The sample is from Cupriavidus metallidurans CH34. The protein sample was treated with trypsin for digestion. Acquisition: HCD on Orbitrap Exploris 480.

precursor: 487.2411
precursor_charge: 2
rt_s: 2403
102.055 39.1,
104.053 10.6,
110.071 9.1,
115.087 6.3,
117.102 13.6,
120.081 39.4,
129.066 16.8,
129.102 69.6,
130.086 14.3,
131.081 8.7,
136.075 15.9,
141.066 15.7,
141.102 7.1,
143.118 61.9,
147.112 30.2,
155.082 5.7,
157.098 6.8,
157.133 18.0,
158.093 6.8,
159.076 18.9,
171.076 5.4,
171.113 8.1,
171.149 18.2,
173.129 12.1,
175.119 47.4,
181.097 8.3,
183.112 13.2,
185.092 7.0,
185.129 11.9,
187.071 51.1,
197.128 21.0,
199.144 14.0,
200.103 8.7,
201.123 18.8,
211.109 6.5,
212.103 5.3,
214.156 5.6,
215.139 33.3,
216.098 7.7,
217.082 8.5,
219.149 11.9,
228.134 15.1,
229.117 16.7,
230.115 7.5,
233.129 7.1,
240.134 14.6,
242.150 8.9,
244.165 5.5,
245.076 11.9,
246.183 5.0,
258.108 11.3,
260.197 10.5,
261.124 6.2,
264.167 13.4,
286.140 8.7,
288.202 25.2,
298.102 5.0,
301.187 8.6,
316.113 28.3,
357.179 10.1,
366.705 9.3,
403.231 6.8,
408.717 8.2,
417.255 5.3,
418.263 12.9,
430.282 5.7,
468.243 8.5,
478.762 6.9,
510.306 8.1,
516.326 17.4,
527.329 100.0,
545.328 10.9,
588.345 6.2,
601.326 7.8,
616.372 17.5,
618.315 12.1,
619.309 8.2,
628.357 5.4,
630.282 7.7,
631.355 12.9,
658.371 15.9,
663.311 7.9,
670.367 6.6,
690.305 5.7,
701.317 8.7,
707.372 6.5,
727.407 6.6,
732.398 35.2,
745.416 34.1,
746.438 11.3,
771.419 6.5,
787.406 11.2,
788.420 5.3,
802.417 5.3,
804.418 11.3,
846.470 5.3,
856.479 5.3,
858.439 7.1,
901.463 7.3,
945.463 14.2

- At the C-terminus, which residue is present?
  It is arginine (R).

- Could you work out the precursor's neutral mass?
  972.468 Da, which is the difference m/z − 1.00728 multiplied by 2.

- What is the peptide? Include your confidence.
  ADEMPAAIR (0.99)

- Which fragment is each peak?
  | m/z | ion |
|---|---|
| 102.055 | immonium E |
| 104.053 | immonium M |
| 158.093 | y1-NH3 |
| 159.076 | a2 |
| 175.119 | y1 |
| 187.071 | b2 |
| 240.134 | int(PAA) |
| 264.167 | y5++ |
| 288.202 | y2 |
| 298.102 | b3-H2O |
| 316.113 | b3 |
| 430.282 | y4 |
| 510.306 | y5-NH3 |
| 527.329 | y5 |
| 658.371 | y6 |
| 787.406 | y7 |

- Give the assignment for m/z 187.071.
  The m/z 187.071 peak is b2, meaning the first 2 residues (AD), charge 1+.

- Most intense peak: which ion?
  m/z 527.329 is due to y5, that is, the last 5 residues (PAAIR), charge 1+.

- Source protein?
  DUF1840 domain-containing protein (Rmet_0095, Q1LS95), residues 39 to 47.

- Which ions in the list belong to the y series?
  y1, y2, y4, y5, y6 and y7.